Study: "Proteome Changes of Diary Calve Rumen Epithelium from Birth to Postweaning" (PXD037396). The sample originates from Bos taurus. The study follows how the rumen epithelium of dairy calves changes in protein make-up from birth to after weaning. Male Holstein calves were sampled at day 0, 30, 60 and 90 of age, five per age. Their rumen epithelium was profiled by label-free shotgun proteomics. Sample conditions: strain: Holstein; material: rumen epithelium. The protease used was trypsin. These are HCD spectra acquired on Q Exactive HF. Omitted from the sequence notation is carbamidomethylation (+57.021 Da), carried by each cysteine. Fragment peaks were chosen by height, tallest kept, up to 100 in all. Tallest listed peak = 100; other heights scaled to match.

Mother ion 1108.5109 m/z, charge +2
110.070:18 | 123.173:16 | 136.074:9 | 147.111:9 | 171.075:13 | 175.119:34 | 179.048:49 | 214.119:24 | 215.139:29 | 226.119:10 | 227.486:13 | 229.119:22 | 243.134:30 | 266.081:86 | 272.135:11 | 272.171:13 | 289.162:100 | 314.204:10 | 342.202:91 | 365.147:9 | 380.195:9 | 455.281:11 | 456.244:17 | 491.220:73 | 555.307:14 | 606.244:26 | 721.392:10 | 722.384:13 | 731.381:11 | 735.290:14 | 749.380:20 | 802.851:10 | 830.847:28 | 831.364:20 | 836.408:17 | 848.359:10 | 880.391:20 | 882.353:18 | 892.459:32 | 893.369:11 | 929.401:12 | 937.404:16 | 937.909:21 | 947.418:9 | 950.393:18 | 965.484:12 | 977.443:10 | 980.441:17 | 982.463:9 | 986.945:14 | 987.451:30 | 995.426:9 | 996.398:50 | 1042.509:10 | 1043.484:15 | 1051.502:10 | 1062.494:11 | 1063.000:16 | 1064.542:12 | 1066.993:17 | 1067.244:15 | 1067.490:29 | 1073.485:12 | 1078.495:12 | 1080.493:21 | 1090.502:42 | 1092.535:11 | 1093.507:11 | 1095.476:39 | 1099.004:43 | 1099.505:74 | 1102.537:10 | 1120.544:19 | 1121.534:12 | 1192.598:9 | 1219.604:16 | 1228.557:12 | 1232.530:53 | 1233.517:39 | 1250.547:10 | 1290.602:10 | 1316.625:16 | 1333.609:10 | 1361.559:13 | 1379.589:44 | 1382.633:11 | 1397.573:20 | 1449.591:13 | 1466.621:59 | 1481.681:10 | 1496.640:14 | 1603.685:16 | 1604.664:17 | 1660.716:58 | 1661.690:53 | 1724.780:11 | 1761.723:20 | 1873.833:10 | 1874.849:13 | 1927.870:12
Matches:
#1 EIVNVGHSFHVNFEDSDNR selected as M+1, 90%
Molecular formula: C95H139N29O33; Matched intensity: 56%; Stretches of unproven order: S16-D17
Labelled peaks:
* 175.119 = y1
* 289.162 = y2
* 491.220 = y4
* 606.244 = y5
* 735.290 = y6
* 882.353 = y7
* 996.398 = y8
* 1095.476 = y9
* 1232.530 = y10
* 1379.589 = y11
* 1466.621 = y12
* 1603.685 = y13
* 1660.716 = y14
* 830.847 = y14²⁺
* 880.391 = y15²⁺
* 1873.833 = y16
* 937.404 = y16²⁺
* 986.945 = y17²⁺
* 1043.484 = y18²⁺
* 243.134 = b2
* 342.202 = b3
* 456.244 = b4
* 555.307 = b5
* 749.380 = b7
* 1120.544 = b10
* 1219.604 = b11
* 1724.780 = b15
* 272.135 = y2-NH3
* 1449.591 = y12-NH3
* 731.381 = b7-H2O
* 965.484 = b9-H2O
* 1102.537 = b10-H2O
* 1316.625 = b12-NH3
* 215.139 = a2
* 314.204 = a3
* 721.392 = a7
* 1099.004 = prec-H2O²⁺
* 1099.505 = prec-NH3²⁺
* 214.119 = VN internal
* 110.070 = immonium H
* 937.909 = y16²⁺ isotope
* 987.451 = y17²⁺ isotope
* 1874.849 = y16 isotope